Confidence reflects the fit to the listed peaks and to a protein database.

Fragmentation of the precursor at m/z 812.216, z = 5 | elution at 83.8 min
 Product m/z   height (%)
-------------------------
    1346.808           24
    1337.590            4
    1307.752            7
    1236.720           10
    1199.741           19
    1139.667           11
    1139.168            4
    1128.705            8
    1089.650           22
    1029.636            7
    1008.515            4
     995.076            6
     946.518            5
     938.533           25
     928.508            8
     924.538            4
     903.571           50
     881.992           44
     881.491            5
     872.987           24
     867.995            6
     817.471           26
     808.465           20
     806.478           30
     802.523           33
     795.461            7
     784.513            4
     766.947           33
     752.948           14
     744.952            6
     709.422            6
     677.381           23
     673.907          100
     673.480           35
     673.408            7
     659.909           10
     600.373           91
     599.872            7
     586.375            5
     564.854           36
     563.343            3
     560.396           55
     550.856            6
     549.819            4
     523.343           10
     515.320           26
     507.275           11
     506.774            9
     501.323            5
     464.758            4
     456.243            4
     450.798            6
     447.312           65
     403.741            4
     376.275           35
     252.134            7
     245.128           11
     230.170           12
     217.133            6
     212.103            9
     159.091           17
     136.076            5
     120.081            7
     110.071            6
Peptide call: (+229.16)-IGYNPATVPFVPISGWHGDNMLEPSPNMPWFK(+229.16) [low, 60%]
Neutral mass: 4056.044 Da
Matched peaks: imm. H (110.071); imm. F (120.081); imm. Y (136.076); imm. W (159.091); intact tag (230.170); y1+ (376.275); y4++ (403.741); y2+ (523.343); b3+ (563.343); b4+ (677.381); y3+ (709.422); y4+ (806.478); b7-H2O+ (928.508); b7+ (946.518)
Looks chimeric with: (+229.16)-LK(+229.16)AEEVAFWTELLAK(+229.16) (3+, m/z 812.49): y2+ (447.312); y3+ (560.396); y4+ (673.480); y5+ (802.523); y6+ (903.571); b5+ (1029.636); y7+ (1089.650); b6+ (1128.705); b7+ (1199.741); y8+ (1236.720); y9+ (1307.752); b8+ (1346.808)

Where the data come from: This sample is of Mus musculus origin. Conditions of this sample: strain: C57BL/6N; sex: male and female mixed in TMT set. Digestion was done with trypsin. Spectra from Orbitrap Exploris 240, fragmentation method HCD.